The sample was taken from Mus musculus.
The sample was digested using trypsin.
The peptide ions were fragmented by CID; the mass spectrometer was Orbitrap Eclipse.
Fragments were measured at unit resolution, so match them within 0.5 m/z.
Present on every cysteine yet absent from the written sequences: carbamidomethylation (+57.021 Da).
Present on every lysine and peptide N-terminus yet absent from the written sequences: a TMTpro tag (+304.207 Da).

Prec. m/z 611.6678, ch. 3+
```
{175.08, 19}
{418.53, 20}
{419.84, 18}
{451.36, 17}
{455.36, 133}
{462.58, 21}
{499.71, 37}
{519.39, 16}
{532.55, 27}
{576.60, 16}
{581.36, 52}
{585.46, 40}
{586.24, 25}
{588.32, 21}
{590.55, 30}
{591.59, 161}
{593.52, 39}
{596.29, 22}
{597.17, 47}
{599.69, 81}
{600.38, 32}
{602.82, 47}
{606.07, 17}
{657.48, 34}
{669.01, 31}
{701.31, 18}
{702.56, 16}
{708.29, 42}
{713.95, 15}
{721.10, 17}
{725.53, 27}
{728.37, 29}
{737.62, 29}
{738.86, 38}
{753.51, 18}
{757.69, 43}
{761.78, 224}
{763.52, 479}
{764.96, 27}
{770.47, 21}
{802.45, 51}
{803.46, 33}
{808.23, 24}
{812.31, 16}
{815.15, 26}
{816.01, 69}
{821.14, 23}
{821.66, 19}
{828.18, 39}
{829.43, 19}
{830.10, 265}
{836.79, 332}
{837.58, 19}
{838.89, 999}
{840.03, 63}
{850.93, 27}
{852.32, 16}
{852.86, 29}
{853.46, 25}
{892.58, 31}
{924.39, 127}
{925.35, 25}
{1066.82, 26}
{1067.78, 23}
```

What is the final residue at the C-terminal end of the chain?
Arginine (R)

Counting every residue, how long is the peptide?
It contains 13 residues.

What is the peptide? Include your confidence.
1. LTSFRPVACANHR	near certain

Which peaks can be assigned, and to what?
657.48 is y5 | 728.37 is y6 | 924.39 is y8 | 708.29 is y12^2 | 455.36 is b5^2 | 669.01 is b9^2 | 761.78 is b11^2 | 830.10 is b12^2 | 588.32 is b3-H2O | 892.58 is b5-NH3 | 925.35 is y8 iso1

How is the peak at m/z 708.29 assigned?
The peak at m/z 708.29 is the ion y12^2, which here means the last 12 residues (TSFRPVACANHR), charge 2+.

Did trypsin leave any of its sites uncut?
Missed sites: 0.

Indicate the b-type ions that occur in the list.
b5, b9, b11 and b12.